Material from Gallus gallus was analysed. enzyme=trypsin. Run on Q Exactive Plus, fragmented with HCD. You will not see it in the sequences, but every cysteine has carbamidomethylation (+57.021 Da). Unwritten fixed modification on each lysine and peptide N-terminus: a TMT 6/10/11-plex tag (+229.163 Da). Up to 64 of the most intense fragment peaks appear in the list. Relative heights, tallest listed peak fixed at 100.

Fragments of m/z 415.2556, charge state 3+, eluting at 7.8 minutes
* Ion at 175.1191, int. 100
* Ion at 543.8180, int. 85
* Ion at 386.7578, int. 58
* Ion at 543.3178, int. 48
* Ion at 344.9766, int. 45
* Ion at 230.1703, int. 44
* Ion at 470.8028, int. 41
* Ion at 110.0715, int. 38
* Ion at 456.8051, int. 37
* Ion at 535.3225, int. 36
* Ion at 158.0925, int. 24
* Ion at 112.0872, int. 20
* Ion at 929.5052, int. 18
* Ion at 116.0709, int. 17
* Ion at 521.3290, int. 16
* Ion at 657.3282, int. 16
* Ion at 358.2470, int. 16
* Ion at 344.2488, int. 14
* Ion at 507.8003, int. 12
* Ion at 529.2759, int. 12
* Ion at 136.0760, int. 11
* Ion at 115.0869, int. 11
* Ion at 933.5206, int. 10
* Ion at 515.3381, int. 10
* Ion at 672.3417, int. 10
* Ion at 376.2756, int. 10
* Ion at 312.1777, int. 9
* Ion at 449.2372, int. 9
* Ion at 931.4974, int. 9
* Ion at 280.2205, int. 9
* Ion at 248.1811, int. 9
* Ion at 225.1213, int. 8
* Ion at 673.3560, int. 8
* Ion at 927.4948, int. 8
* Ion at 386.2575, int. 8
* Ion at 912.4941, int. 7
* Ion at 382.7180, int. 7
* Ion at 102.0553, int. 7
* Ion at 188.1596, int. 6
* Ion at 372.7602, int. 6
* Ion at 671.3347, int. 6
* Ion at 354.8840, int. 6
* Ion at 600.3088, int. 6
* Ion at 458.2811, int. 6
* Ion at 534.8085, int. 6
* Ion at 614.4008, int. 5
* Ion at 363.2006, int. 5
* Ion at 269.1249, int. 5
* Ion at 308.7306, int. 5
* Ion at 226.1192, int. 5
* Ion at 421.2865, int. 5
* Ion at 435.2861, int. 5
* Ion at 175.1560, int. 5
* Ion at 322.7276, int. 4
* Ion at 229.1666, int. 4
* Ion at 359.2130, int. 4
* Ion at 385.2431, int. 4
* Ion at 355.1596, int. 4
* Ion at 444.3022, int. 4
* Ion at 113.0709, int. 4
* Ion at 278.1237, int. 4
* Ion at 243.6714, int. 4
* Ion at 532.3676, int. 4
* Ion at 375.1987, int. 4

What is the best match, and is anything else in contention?
KGAGPAER, 99%

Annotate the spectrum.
{"175.1191": "y1", "375.1987": "y3", "529.2759": "y5", "600.3088": "y6", "657.3282": "y7", "322.7276": "b2^2", "358.2470": "b3^2", "386.7578": "b4^2", "435.2861": "b5^2", "470.8028": "b6^2", "535.3225": "b7^2", "158.0925": "y1-17", "226.1192": "internal AGP", "355.1596": "internal GPAE", "102.0553": "immonium E", "112.0872": "immonium R-17", "230.1703": "tag ion"}

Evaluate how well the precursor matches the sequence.
The error is 0.0 ppm, given a calculated m/z of 415.2556.